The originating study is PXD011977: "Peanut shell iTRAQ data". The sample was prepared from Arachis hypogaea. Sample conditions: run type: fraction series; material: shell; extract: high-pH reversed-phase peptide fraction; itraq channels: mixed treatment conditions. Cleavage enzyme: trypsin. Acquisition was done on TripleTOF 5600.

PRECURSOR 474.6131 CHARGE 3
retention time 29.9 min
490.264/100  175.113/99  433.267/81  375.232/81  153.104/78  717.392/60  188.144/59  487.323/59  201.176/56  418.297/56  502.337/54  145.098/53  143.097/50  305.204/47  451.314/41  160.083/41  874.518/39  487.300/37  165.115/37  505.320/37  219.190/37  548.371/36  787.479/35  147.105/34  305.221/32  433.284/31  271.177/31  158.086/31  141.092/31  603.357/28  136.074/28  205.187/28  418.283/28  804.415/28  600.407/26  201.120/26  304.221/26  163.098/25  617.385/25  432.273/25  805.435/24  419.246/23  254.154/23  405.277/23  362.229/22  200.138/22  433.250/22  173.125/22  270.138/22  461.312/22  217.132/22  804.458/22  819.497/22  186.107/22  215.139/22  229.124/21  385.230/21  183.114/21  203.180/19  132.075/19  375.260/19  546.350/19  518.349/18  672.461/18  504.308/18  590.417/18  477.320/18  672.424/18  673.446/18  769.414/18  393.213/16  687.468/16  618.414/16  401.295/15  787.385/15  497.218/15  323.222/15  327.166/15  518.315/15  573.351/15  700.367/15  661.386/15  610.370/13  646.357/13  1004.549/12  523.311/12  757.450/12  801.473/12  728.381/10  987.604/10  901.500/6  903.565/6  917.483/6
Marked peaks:
y2-NH3 271.177
y3 375.232
b1 418.297
b2-H2O 487.323
y4 490.264
b2 505.320
a3 590.417
b3-H2O 600.407
y5 603.357
b3 618.414
y6-NH3 700.367
y6 717.392
y7-NH3 787.385
b5-H2O 801.473
y7 804.415
b5 819.497
y9 1004.549
Interpretation: [+304.2054]-LSLSNIN[+0.9840]SLR
Confidence in the match: confident
Modifications: an iTRAQ 8-plex tag on the N-terminus and deamidation on N7 | Chemical formula: C54[13C]7H108N17[15N]O20 | Monoisotopic mass: 1420.8192 Da | Precursor error: -1.2 ppm | Share of listed intensity explained: 23% | Bonds covered: 7 of 9 | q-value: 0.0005 | Residues the ladder does not order: S8-R10